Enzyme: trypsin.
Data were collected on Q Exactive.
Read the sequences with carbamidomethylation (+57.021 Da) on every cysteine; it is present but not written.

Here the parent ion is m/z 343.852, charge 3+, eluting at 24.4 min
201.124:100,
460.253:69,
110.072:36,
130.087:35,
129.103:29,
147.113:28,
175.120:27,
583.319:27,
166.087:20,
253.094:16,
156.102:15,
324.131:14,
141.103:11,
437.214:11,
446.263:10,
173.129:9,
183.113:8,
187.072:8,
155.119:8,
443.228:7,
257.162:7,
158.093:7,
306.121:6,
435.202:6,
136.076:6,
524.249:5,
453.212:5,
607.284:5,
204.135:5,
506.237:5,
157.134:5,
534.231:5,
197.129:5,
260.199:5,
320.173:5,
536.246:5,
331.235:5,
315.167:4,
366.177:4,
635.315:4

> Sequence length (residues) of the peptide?
Residues: 9.

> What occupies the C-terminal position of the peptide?
That is lysine (K).

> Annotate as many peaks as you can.
110.072 is immonium H, 130.087 is y1-NH3, 129.103 is y1-H2O, 147.113 is y1, 583.319 is y5, 324.131 is int HDA, 437.214 is int LHDA, 446.263 is y4, 183.113 is b2-CH4SO, 453.212 is int SLHD, 260.199 is y2, 331.235 is y3, 366.177 is int LHD, 635.315 is b6-CH4SO

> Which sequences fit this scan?
VM(ox)SLHDAIK
How sure: near certain, 99%

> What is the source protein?
CoA transferase subunit A (FUT82_03415, A0AAE6M768, Treponema phagedenis), residues 4 to 12 (not unique: other genes encoding it, 2).